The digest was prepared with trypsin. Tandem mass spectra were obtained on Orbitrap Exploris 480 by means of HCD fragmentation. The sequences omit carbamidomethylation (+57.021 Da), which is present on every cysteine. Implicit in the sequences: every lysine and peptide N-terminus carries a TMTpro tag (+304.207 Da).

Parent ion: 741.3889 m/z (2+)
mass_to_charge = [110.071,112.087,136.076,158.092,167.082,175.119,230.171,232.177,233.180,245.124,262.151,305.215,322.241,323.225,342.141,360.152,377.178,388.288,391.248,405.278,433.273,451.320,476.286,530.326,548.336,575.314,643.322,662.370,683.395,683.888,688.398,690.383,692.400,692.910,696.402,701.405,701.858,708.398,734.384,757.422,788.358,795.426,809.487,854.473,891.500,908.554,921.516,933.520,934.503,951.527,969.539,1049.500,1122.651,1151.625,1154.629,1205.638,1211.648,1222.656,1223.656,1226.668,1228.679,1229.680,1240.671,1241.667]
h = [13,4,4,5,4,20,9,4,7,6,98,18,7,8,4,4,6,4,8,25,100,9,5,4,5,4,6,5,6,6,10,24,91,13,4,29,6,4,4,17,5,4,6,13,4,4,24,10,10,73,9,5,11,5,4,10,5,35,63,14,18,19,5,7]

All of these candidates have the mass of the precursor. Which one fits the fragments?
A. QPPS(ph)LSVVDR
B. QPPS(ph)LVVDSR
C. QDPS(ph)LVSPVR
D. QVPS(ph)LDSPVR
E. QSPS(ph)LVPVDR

Option B: QPPS(ph)LVVDSR. For the b and y ions, the match counts are 6 for A, 8 for B, 3 for C, 3 for D and 3 for E.

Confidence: confident, 99%
Peak assignments:
imm R-NH3	112.087
y1-NH3	158.092
y1	175.119
y2-NH3	245.124
y2	262.151
intact tag	305.215
y3-NH3	360.152
y3	377.178
a1	405.278
b1	433.273
b2	530.326
y5	575.314
y6	688.398
parent-H3PO4++	692.400
b4-H3PO4	696.402
y7-H3PO4	757.422
b5-H3PO4	809.487
y8-H3PO4	854.473
b6-H3PO4	908.554
y9-H3PO4	951.527
y9	1049.500
b8-H3PO4	1122.651